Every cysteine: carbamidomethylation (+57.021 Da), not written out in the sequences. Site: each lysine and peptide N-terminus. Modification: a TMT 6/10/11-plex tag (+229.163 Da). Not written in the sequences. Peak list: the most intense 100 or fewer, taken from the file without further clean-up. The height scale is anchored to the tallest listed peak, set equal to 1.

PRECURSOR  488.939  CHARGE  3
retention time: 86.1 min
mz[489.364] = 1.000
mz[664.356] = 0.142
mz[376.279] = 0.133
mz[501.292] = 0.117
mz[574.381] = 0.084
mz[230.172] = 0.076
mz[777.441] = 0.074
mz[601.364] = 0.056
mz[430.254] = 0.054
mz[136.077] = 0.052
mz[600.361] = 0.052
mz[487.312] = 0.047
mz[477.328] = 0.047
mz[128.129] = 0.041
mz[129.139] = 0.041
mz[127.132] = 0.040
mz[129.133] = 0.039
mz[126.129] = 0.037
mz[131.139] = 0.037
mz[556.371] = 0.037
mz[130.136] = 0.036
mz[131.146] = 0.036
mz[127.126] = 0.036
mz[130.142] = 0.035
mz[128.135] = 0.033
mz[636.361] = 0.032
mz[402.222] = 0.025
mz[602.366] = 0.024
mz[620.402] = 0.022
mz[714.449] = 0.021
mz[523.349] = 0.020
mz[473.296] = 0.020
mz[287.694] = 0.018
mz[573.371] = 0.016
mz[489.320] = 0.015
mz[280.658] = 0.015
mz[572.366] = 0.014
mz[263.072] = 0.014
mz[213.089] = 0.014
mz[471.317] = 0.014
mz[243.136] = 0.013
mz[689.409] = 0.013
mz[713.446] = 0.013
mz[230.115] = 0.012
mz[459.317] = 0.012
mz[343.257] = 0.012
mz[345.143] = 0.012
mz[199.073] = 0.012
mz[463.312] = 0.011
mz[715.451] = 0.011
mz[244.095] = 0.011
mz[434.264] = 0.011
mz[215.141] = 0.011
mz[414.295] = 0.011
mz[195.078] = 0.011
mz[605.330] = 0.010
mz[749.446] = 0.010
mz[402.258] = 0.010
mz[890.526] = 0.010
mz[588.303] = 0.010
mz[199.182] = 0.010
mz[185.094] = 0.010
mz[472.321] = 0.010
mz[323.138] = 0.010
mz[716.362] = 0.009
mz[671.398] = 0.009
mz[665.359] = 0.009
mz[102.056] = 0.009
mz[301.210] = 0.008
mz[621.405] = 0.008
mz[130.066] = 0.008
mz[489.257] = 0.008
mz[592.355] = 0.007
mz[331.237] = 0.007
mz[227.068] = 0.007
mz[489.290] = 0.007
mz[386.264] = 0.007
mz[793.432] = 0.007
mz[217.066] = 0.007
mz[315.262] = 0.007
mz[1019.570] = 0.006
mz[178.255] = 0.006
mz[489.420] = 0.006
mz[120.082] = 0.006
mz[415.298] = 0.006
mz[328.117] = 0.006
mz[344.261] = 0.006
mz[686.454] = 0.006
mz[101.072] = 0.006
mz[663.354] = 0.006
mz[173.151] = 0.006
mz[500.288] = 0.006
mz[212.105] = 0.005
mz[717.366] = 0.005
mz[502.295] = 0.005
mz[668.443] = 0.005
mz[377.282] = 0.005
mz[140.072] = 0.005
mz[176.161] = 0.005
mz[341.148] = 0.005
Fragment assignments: 376.279 y1, 523.349 y2, 620.402 y3, 749.446 y4, 402.222 b2, 588.303 b3, 716.362 b4, 430.254 y5-H2O^2, 101.072 immonium Q, 102.056 immonium E, 120.082 immonium F, 230.172 tag ion, 126.129 tag reporter, 127.126 tag reporter, 127.132 tag reporter, 128.129 tag reporter, 128.135 tag reporter, 129.133 tag reporter, 129.139 tag reporter, 130.136 tag reporter, 130.142 tag reporter, 131.139 tag reporter, 131.146 tag reporter, 377.282 y1 iso1, 621.405 y3 iso1, 717.366 b4 iso1
Best hit: GDWQEPFK - 0.99
Modifications: only the fixed ones | Molecular formula: C63[13C]8H103N13[15N]2O18 | Monoisotopic mass: 1463.7815 Da | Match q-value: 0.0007 | Source protein: Proteinase inhibitor I4 serpin (Dhaf_0296, B8G0U4) | Neutral mass: 1463.795 Da

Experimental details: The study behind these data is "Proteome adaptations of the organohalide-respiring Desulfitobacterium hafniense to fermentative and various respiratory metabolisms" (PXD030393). Biological source: Desulfitobacterium hafniense DCB-2. Recorded for this sample: strain: DCB-2; material: cells; extract: OFF-Gel peptide fraction; fraction: 01. Digestion enzyme: trypsin. The measurements used Orbitrap Fusion Lumos as the mass spectrometer and HCD for fragmentation.